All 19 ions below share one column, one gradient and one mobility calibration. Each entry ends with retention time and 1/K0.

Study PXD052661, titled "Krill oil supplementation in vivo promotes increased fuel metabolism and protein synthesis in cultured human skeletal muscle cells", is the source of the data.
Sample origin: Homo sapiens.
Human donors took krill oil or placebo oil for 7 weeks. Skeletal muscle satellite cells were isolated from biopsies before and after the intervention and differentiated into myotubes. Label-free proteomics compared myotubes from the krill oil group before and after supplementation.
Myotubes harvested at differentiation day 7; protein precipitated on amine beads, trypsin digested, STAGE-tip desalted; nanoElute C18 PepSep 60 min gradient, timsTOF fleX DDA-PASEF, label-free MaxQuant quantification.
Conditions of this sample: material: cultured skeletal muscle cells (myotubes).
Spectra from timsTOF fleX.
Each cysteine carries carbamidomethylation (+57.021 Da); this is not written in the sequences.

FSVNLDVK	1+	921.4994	26.6	1.276
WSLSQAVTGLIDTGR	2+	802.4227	51.6	0.957
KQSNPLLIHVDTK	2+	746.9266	17.2	0.944
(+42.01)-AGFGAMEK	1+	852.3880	23.3	1.221
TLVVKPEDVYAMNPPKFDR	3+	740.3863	30.5	0.944
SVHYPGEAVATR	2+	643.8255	12.1	0.857
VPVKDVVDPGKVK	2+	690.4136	13.6	0.934
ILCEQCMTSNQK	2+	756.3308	13.1	0.934
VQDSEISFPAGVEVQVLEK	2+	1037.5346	42.9	1.100
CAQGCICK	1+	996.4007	2.7	1.257
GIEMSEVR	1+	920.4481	14.7	1.273
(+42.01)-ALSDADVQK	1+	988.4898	18.6	1.275
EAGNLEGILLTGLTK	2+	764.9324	46.7	0.961
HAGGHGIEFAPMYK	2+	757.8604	17.8	0.947
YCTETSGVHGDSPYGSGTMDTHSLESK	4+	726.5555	17.6	0.940
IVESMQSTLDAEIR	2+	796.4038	29.2	0.976
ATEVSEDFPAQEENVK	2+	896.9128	20.6	0.996
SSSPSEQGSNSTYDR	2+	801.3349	7.6	0.921
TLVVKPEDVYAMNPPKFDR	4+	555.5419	30.6	0.858